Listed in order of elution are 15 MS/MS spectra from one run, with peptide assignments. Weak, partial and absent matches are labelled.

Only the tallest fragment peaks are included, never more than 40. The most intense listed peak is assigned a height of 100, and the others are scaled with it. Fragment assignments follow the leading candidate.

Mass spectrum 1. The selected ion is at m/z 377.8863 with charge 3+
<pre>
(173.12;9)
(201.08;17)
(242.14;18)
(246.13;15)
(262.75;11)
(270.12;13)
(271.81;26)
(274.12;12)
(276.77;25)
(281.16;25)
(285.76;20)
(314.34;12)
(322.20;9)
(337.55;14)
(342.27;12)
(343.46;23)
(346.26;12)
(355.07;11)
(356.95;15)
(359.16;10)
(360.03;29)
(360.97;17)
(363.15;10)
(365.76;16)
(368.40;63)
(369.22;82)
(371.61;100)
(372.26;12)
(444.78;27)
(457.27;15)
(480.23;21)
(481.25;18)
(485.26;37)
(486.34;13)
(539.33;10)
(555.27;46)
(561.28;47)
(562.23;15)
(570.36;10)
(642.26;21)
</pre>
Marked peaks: 246.13: y2, 561.28: y5, 457.27: b5, 570.36: b6, 285.76: b6^2+, 314.34: b7^2+, 281.16: y5^2+ or b3-H2O, 371.61: parent-H2O^3+, 562.23: y5 13C
Peptide call: KGLGTIGEEVK at M+1, toss-up

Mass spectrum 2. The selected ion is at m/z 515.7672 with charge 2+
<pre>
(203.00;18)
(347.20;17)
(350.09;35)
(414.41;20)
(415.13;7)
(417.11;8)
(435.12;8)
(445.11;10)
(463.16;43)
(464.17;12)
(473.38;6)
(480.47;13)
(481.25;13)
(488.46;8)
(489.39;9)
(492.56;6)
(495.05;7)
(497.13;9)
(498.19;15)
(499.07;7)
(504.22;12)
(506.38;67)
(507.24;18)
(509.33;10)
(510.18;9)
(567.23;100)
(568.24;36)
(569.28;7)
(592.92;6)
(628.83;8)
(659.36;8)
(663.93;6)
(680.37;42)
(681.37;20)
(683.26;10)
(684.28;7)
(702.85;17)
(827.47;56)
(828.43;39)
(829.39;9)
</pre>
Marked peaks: 347.20: y3, 567.23: y5, 680.37: y6, 827.47: y7, 414.41: y7^2+, 203.00: b2, 350.09: b3, 463.16: b4, 683.26: b6, 445.11: b4-H2O, 506.38: parent-H2O^2+, 464.17: b4 13C, 568.24: y5 13C, 681.37: y6 13C
Peptide call: SDFLGYSLK at M+1, likely or SDFLGYSIK at M+1, long shot

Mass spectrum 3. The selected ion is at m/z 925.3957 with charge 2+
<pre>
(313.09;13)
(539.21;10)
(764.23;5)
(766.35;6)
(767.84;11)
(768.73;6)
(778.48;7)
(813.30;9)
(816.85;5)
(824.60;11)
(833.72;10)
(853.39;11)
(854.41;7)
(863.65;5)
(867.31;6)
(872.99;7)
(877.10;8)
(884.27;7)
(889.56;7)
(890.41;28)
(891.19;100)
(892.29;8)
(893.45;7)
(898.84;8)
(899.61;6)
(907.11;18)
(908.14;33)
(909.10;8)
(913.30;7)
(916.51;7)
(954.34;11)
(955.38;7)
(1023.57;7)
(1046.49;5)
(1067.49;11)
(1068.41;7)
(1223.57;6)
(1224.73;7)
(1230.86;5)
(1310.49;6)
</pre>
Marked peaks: 539.21: y4, 766.35: y6, 853.39: y7, 954.34: y8, 1067.49: y9, 1310.49: b11, 764.23: b6-H2O, 867.31: a7, 854.41: y7 13C, 955.38: y8 13C, 1068.41: y9 13C
Peptide call: EEEC(cam)SFLTSQVTC(cam)MK at M+1, very likely
Modifications: carbamidomethylation on C4 and carbamidomethylation on C13

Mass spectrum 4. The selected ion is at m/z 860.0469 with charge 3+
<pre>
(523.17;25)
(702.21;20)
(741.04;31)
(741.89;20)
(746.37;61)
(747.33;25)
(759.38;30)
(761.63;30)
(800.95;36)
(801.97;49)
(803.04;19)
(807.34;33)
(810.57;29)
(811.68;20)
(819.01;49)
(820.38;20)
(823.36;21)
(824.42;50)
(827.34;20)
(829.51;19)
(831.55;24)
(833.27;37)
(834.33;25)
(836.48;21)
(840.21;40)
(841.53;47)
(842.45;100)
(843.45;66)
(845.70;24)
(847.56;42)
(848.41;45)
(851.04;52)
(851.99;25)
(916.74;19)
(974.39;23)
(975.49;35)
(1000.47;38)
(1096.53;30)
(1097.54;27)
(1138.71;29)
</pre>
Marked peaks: -
Peptide call: no peptide assigned

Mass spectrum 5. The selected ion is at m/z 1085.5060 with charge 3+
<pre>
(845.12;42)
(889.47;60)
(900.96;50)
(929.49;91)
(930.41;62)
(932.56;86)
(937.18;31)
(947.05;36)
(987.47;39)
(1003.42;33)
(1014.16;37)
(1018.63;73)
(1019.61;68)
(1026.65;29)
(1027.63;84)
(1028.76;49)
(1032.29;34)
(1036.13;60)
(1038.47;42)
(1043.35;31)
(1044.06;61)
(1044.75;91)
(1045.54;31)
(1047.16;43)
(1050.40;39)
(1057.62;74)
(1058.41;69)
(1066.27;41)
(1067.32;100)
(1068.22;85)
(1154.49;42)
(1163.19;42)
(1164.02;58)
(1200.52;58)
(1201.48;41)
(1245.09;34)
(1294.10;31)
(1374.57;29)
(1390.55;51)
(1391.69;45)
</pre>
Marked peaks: 929.49: y8, 1200.52: y11, 932.56: y17^2+, 1154.49: y21^2+, 1027.63: b18^2+, 1163.19: b21^2+, 1390.55: b12 or b25^2+, 930.41: y8 13C, 1201.48: y11 13C
Peptide call: QQQQQPHAEEADPFAANYGDVPVEEIQSK at M+1, toss-up

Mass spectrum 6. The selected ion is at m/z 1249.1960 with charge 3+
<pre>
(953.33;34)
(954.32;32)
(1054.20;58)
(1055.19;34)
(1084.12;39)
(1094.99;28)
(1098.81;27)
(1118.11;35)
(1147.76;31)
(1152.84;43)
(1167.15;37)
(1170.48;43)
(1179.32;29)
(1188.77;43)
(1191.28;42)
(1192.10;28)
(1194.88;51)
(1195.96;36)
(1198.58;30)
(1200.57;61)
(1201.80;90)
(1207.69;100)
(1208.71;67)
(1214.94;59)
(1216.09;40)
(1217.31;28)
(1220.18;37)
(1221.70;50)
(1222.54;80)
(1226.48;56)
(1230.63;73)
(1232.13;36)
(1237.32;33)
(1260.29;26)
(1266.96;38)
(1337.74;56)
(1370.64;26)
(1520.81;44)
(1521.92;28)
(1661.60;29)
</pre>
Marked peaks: 953.33: y8, 1054.20: y9, 1226.48: y11, 1179.32: y21^2+, 1260.29: b24^2+, 1370.64: b14-H2O, 1055.19: y9 13C
Peptide call: EGEDFQPAADGGVDMYGYSTETVVTATGNEGEYER at M+1, toss-up

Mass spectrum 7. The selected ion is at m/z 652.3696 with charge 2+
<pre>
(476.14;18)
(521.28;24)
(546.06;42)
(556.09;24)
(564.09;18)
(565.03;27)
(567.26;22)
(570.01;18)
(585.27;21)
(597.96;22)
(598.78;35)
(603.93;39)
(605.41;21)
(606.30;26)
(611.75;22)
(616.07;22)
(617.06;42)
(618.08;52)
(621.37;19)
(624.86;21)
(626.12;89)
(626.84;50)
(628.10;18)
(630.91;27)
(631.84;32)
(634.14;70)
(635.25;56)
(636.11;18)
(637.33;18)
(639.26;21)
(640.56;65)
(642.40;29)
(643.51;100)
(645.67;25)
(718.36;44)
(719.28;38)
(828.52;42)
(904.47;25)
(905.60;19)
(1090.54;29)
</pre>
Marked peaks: 476.14: y4, 605.41: y5, 718.36: y6, 904.47: y8, 1090.54: y9, 546.06: y9^2+, 585.27: b5, 567.26: b5-H2O
Peptide call: VLWSVIEDITK at M+1, near certain
Modifications: none

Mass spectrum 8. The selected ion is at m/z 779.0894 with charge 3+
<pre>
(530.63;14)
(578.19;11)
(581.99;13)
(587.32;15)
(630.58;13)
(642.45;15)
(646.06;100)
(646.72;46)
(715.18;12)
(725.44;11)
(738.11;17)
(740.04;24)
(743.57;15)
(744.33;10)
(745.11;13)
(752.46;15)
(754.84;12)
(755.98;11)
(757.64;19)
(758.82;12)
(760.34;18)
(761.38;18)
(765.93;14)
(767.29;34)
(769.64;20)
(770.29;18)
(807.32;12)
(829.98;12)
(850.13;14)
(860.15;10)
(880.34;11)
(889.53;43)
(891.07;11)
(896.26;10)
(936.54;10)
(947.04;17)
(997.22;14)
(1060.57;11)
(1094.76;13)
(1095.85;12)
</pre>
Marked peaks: 642.45: y6, 889.53: y8, 581.99: y11^2+, 769.64: y14^2+, 1060.57: b10, 587.32: b11^2+, 767.29: b15^2+, 896.26: b17^2+
Peptide call: ILLGSVTNYVLSN(deam)ASC(cam)PVTVVK, toss-up

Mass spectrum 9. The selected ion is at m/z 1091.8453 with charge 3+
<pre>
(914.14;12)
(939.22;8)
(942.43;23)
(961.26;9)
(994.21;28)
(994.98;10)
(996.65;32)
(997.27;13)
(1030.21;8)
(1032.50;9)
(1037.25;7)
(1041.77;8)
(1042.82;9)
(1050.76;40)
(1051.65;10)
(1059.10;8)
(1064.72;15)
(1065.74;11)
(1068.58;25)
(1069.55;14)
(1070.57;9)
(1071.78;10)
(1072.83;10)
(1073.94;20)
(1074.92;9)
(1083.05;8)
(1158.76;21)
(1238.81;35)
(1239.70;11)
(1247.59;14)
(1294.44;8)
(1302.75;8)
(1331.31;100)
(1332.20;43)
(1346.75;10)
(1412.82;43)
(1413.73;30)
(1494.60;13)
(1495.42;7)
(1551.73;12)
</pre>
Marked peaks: 1068.58: y10, 1346.75: y12, 914.14: y17^2+, 994.21: y18^2+, 1050.76: y19^2+, 1158.76: y21^2+, 1238.81: y22^2+, 1331.31: y24^2+, 1412.82: y25^2+, 1494.60: y26^2+, 1030.21: y27^3+, 1069.55: y10 13C
Peptide call: EGVYYGQ(deam)C(cam)SEIC(cam)GTNHAFMPIVVEAVTLK, long shot or EGVYYGQC(cam)SEIC(cam)GTN(deam)HAFMPIVVEAVTLK, long shot or EGVYYGQC(cam)SEIC(cam)GTNHAFMPIVVEAVTLK at M+1, long shot

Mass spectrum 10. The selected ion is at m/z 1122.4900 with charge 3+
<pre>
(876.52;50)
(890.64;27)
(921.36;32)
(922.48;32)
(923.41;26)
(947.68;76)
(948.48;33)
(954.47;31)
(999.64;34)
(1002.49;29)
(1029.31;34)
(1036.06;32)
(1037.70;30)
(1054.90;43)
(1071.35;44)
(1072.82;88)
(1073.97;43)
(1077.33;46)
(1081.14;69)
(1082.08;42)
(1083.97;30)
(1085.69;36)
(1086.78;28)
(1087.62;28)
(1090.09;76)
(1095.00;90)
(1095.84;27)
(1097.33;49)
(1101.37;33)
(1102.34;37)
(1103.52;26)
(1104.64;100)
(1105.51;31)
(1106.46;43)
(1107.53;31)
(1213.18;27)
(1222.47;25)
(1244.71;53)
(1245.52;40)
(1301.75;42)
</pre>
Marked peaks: 921.36: y7, 954.47: y16^2+, 1036.06: y17^2+, 1244.71: y21^2+, 876.52: b8, 947.68: b9, 1213.18: b22-H2O^2+, 1222.47: b11 or b22^2+, 948.48: b9 13C
Peptide call: YAQESALLAC(cam)DAYEGVEQDDTLGDEYYFK at M+2, very likely
Modifications: carbamidomethylation on C10

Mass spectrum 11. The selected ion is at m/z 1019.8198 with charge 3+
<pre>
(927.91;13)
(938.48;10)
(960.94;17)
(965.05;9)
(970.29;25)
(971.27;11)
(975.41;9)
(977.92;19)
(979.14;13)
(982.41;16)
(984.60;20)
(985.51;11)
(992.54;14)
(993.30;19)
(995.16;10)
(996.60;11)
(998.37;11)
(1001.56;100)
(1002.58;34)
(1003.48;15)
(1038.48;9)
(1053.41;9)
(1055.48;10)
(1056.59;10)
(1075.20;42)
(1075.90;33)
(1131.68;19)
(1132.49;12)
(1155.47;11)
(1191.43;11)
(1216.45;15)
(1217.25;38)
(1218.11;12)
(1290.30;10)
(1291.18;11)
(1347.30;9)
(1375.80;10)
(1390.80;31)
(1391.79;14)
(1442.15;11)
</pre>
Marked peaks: 1001.56: y17^2+, 1075.20: y18^2+, 1131.68: y19^2+, 1290.30: y22^2+, 1347.30: y23^2+, 1390.80: y24^2+, 1055.48: b9, 1038.48: b9-NH3
Peptide call: LYSNFGLLFPYGHEDLAVC(cam)EDVDQVR at M+1, very likely
Modifications: carbamidomethylation on C19

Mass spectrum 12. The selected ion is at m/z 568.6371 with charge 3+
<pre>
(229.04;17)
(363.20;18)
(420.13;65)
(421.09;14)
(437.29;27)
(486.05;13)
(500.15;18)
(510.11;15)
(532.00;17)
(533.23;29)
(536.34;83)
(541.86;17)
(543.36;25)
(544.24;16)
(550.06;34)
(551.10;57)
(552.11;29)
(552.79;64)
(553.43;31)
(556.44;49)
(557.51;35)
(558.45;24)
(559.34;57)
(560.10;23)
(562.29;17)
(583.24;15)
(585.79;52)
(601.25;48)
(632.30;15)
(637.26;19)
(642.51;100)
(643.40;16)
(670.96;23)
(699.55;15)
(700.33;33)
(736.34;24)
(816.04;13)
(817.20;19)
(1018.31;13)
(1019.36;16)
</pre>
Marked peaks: 363.20: y3, 420.13: y4, 533.23: y5, 632.30: y6, 536.34: b10^2+, 585.79: b11^2+, 642.51: b12^2+, 670.96: b13^2+, 699.55: b14^2+, 562.29: parent-H2O^3+, 421.09: y4 13C
Peptide call: VQLGNITVDMVLGGMR at M+1, likely or VQLGNITVDMVIGGMR at M+1, long shot

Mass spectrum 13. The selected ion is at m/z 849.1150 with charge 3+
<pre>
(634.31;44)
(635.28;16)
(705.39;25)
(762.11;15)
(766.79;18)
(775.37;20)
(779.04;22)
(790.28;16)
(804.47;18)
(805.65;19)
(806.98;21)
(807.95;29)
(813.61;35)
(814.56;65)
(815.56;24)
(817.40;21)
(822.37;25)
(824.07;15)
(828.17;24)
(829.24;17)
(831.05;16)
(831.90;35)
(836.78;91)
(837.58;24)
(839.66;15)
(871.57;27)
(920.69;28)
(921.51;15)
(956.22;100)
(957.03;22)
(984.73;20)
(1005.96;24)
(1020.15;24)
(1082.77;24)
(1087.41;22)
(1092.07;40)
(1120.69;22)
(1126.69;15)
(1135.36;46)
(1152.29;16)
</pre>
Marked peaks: 634.31: y6, 705.39: y7, 804.47: y8, 766.79: y15^2+, 814.56: b15^2+, 920.69: b17^2+, 956.22: b18^2+, 984.73: b19^2+, 1092.07: b21^2+, 1135.36: b22^2+, 635.28: y6 13C
Peptide call: LAEPGLHFFNPFAGELVAGTLSTR at M+1, very likely
Modifications: none

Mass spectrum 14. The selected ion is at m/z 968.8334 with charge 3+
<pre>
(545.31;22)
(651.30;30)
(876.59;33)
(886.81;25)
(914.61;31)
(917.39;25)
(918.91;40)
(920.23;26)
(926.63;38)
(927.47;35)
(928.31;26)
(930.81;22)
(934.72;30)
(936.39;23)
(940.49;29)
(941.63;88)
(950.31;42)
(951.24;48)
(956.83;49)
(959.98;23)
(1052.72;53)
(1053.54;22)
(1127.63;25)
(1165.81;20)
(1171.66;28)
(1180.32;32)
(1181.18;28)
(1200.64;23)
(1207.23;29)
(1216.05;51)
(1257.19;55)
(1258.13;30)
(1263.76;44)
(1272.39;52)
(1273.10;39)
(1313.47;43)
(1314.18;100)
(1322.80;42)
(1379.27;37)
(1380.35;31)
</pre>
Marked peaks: 545.31: y5, 1052.72: y9, 1165.81: y10, 651.30: b6, 926.63: b17^2+, 1180.32: b21^2+, 1216.05: b22^2+, 1272.39: b23^2+, 1322.80: b24^2+, 1379.27: b25^2+, 940.49: y17-H2O^2+, 917.39: b17-H2O^2+, 1053.54: y9 13C
Peptide call: VETHAIPEELMGTSQDLFNFVALTLK at M+1, very likely
Modifications: none

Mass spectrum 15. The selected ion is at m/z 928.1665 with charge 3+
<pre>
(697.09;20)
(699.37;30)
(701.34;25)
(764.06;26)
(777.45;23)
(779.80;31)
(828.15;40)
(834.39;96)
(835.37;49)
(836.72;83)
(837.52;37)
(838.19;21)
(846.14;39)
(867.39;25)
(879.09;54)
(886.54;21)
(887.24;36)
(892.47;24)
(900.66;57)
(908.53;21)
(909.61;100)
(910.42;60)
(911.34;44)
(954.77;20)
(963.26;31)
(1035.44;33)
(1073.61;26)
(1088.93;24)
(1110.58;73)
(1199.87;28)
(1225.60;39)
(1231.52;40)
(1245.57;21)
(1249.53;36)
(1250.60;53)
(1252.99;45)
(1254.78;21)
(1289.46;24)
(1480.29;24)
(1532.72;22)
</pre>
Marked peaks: 834.39: y7, 963.26: y8, 1110.58: y9, 1532.72: y13, 1252.99: y23^2+, 1035.44: b10, 1249.53: b12, 779.80: b15^2+, 836.72: b16^2+, 1088.93: b20^2+, 1245.57: b23-H2O^2+ or b23-NH3^2+, 835.37: y7 13C
Peptide call: YIGSDVTSLVTLPVIIFEPMSMLQK at M+1, very likely
Modifications: none

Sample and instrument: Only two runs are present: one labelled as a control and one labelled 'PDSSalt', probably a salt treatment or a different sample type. Proteolysis was carried out with trypsin. Precursor fragmentation: CID. MS2 resolution: low (0.5 m/z tolerance).